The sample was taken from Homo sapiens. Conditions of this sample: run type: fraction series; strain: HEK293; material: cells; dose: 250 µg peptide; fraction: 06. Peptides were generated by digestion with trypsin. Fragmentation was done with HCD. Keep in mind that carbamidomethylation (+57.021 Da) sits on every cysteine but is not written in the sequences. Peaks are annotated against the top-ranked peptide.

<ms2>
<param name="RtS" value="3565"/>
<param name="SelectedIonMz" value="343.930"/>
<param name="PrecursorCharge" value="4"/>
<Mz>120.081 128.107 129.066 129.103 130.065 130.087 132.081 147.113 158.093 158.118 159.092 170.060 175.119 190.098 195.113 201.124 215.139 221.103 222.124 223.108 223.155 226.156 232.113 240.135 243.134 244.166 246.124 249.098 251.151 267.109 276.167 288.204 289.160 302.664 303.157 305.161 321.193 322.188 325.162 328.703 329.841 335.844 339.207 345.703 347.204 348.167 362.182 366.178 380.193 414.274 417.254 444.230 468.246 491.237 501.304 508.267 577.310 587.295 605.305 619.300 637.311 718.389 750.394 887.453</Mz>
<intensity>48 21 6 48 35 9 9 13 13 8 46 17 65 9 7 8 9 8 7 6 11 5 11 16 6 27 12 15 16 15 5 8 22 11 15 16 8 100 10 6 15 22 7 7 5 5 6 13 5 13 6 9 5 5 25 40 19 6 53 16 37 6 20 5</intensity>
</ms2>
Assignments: 120.081 is imm(F), 158.093 is y1-NH3+, 159.092 is imm(W), 175.119 is y1+, 215.139 is internal IE-CO, 223.155 is internal HI-CO, 240.135 is b2-H2O+, 243.134 is internal IE, 246.124 is y3-NH3++, 249.098 is internal EH-H2O, 251.151 is internal HI, 267.109 is internal EH, 303.157 is b5-H2O++, 305.161 is y2-NH3+, 322.188 is y2+, 339.207 is b3-H2O+, 348.167 is internal VEH-H2O, 362.182 is internal EHI-H2O, 366.178 is internal VEH, 380.193 is internal EHI, 444.230 is y6++, 468.246 is b4-H2O+, 491.237 is y3-NH3+, 508.267 is y3+, 605.305 is b5-H2O+, 619.300 is y4-H2O+, 637.311 is y4+, 718.389 is b6-H2O+, 750.394 is y5+, 887.453 is y6+
Peptide candidates:
1) Q[Deamidated]KVEHIEWFR [0.98]
Formula: C64H93N17O17
Monoisotopic mass: 1371.6935 Da
Intensity explained: 59%
Protein match: Small ribosomal subunit protein mS31 (MRPS31, Q92665)
Protein's organism: Homo sapiens
Observed mass: 1371.691 Da
Order taken from the database: Q1-E4